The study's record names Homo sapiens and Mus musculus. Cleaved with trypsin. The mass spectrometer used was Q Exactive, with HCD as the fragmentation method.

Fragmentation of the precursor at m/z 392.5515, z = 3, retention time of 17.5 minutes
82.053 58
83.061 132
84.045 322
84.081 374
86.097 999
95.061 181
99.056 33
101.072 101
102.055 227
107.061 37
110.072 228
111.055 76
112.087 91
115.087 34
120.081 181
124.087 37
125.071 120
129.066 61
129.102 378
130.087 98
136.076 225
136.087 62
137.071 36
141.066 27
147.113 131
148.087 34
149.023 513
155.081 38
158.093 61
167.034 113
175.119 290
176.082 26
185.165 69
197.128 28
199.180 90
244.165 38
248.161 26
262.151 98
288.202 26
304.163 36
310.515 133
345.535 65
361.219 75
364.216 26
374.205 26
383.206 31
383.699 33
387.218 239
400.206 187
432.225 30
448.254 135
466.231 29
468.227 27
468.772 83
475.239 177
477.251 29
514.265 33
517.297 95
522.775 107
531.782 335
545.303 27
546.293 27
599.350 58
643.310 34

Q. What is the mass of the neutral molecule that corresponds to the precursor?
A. Taking the proton mass 1.00728 off the m/z and then multiplying by 3 gives 1174.633 Da.

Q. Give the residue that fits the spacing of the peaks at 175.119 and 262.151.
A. They sit 87.032 apart, and that matches serine (S) (residue mass 87.032).

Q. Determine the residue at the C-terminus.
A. The residue is arginine (R).

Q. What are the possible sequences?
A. LLRSEESVSR
Certainty: secure, 99%

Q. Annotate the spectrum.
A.
175.119	y1 +R
262.151	y2 +S
361.219	y3 +V
448.254	y4 +S
475.239	y8^2+
531.782	y9^2+ +L
599.350	b5
158.093	y1-NH3
466.231	y8-H2O^2+
522.775	y9-H2O^2+
199.180	a2
84.045	imm. E-H2O
86.097	imm. L/I
102.055	imm. E
112.087	imm. R-NH3

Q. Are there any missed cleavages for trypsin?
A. n = 1; after R3.

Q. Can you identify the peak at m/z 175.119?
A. m/z: 175.119 | Ion: y1 | Description: the last residue (R), charge 1+

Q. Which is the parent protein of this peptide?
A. Cytoskeleton-associated protein 4 (CKAP4, Q07065, Homo sapiens), residues 356 to 365.